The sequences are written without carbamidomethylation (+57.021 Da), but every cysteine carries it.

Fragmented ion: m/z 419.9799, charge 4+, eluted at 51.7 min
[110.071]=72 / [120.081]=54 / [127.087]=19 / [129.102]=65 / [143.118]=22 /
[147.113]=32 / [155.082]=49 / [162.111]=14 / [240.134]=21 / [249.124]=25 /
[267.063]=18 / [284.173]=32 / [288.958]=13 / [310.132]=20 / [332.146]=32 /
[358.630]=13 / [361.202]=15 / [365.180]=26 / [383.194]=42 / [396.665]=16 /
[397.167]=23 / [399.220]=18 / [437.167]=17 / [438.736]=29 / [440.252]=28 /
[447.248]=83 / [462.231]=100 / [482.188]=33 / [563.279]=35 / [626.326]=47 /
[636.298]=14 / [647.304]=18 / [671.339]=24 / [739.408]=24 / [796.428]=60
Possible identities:
- NGEEKLLPGLDLNHK | 99%
Chemical formula: C73H121N21O24
Theoretical neutral mass: 1675.8893 Da
Share of listed intensity explained: 45%
Bond coverage: 7 of 14
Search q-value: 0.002
Protein match: Neprilysin (MME, P08473)
Annotation:
| m/z | ion |
|---|---|
| 110.071 | H immonium |
| 129.102 | y1-H2O |
| 147.113 | y1 |
| 284.173 | y2 |
| 361.202 | y6-H2O++ |
| 383.194 | internal PGLD |
| 438.736 | y8-NH3++ |
| 447.248 | y8++ |
| 626.326 | y5 |
| 671.339 | b6 |
| 739.408 | y6 |
| 796.428 | y7 |

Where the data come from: This sample is of Homo sapiens origin. Recorded for this sample: material: urine; method: Orbitrap Exploris 480, FAIMS 3 compensation voltages, 180 min gradient. Protein digestion was performed with trypsin. The spectra were recorded with HCD fragmentation.